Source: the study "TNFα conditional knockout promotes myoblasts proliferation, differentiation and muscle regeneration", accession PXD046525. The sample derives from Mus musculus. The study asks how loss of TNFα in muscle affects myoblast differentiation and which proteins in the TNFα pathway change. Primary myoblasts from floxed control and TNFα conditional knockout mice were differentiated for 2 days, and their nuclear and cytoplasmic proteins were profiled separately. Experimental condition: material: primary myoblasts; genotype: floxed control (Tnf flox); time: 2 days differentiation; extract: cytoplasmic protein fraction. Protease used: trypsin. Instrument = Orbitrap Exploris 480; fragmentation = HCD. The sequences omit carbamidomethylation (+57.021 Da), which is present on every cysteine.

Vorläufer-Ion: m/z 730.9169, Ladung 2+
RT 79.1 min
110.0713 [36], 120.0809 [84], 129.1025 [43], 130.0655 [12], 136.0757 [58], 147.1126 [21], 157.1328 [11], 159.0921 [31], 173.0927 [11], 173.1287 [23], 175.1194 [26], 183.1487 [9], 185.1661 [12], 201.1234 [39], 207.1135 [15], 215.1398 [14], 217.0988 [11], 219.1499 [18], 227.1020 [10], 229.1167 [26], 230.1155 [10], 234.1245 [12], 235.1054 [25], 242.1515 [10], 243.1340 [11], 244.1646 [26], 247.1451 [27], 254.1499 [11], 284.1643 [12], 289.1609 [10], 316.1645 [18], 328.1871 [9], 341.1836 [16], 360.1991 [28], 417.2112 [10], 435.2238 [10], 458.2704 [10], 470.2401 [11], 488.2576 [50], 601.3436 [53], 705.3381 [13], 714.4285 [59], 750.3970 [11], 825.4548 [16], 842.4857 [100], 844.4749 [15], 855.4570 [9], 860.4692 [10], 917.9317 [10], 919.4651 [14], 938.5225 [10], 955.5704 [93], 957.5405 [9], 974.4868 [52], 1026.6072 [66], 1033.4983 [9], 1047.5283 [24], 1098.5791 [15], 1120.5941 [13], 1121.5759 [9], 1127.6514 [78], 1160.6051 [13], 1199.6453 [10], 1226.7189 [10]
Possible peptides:
* FSVTALQLLQANR (0.99)
Chemical formula: C65H109N19O19 | Calculated monoisotopic mass: 1459.8147 Da | Share of listed intensity explained: 55% | Cleavages seen: 11 of 12 | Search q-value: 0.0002 | Source protein: Synaptic vesicle membrane protein VAT-1 homolog (Vat1, Q62465) | Precursor neutral mass: 1459.819 Da | Peptide ends: one end was not made by the enzyme
Ion assignments: [(842.4857, "y7"), (955.5704, "y8"), (120.0809, "imm F"), (1127.6514, "y10"), (1026.6072, "y9"), (714.4285, "y6"), (601.3436, "y5"), (488.2576, "y4"), (201.1234, "internal VT"), (360.1991, "y3"), (175.1194, "y1"), (235.1054, "b2"), (173.1287, "internal VT-28"), (316.1645, "b3-18"), (825.4548, "y7-17"), (207.1135, "a2"), (217.0988, "b2-18"), (173.0927, "internal TA"), (289.1609, "y2"), (242.1515, "internal LQ"), (435.2238, "b4"), (1226.7189, "y11"), (417.2112, "b4-18")]